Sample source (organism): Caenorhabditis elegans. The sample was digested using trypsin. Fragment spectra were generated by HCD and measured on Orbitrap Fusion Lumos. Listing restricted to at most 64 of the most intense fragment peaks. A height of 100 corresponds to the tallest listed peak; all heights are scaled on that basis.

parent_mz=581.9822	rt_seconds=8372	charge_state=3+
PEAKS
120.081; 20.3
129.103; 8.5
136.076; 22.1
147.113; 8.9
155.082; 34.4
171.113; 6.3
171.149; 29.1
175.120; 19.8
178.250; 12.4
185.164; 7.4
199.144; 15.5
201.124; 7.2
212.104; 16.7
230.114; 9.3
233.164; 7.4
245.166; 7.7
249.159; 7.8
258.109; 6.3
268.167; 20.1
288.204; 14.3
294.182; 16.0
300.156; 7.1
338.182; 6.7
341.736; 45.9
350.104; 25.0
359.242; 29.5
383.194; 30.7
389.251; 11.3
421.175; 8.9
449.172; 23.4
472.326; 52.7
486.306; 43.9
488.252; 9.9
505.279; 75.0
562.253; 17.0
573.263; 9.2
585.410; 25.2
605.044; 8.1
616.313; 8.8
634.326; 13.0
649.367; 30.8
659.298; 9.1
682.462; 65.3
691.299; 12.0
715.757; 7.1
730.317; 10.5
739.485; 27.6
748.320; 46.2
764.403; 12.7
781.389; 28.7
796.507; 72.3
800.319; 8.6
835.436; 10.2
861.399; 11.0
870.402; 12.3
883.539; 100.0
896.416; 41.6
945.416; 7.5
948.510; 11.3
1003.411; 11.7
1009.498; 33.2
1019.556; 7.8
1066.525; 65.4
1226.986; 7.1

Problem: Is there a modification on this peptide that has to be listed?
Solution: Yes, it bears oxidation on M3.

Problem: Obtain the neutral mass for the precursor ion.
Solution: 1742.925 Da, which is the difference m/z − 1.00728 multiplied by 3.

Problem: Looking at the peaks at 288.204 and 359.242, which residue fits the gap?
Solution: A residue mass of 71.037, that of alanine (A), matches the observed gap of 71.038.

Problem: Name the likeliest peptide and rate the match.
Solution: SDM[+15.9949]VLEGISGGPLLALR (secure, 99%)

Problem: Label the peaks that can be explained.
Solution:
ion	m/z
int(GP)	155.082
int(GI)	171.113
y1	175.120
int(IS)	201.124
int(GGP)	212.104
int(GPL)	268.167
y2	288.204
int(LEG)	300.156
y6²⁺	341.736
b3	350.104
y3	359.242
a4	421.175
b4	449.172
y4	472.326
b5	562.253
y5	585.410
y6	682.462
b6	691.299
b7-H2O	730.317
y7	739.485
b7	748.320
y8	796.507
b8	861.399
y9	883.539

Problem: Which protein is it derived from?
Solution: Probable coatomer subunit beta' (copb-2, Q20168), residues 429 to 445.